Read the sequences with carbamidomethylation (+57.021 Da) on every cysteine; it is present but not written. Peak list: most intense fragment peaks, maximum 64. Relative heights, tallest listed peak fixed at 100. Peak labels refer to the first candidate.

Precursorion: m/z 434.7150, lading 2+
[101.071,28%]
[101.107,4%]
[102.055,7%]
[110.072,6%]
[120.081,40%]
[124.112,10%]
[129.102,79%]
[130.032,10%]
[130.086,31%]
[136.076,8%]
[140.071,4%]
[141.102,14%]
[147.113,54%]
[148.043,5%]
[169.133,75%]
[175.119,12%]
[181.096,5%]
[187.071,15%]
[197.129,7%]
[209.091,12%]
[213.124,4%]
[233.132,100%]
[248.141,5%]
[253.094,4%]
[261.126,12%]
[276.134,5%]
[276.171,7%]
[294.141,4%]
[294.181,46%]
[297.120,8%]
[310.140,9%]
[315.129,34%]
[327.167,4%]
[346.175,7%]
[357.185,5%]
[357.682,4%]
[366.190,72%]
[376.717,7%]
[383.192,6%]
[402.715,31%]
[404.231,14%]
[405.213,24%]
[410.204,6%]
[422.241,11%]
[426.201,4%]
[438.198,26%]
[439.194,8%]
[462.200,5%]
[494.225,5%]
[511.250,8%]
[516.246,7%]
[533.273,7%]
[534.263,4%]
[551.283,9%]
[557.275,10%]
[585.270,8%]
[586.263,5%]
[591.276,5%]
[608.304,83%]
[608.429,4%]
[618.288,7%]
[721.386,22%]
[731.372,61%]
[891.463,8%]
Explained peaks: a2 = 233.13, y5 = 608.30, y1-H2O = 129.10, y1 = 147.11, y2 = 294.18, imm(F) = 120.08, internal GEQ = 315.13, p-CH4SO++ = 402.72, y1-NH3 = 130.09, imm(Q) = 101.07, y3-NH3 = 405.21, y6 = 721.39, y3-H2O = 404.23, b2 = 261.13, y3 = 422.24, y4 = 551.28, internal GEQ-H2O = 297.12, b5-CH4SO = 511.25, y4-H2O = 533.27, y2-H2O = 276.17, imm(E) = 102.06, b2-CH4SO = 197.13, b4-CH4SO = 383.19, y5-NH3 = 591.28, internal GEQF = 462.20, imm(K) = 101.11, p-NH3++ = 426.20, y4-NH3 = 534.26
Rank 1: M(ox)LGEQFK [firm, 99%]
PTMs: oxidation on M1
Molecular formula: C38H61N9O12S
Precursor error: -0.7 ppm
Share of listed intensity explained: 60%
Backbone bonds with an ion: 6 of 6
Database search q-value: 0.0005
Specificity: one end was not made by the enzyme

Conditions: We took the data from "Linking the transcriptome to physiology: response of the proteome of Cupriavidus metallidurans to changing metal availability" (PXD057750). In terms of species, the sample is from Cupriavidus metallidurans CH34. Conditions of this sample: medium: Tris-buffered mineral salt medium with sodium gluconate. Digestion of the proteins employed trypsin. Instrument: Orbitrap Exploris 480, HCD.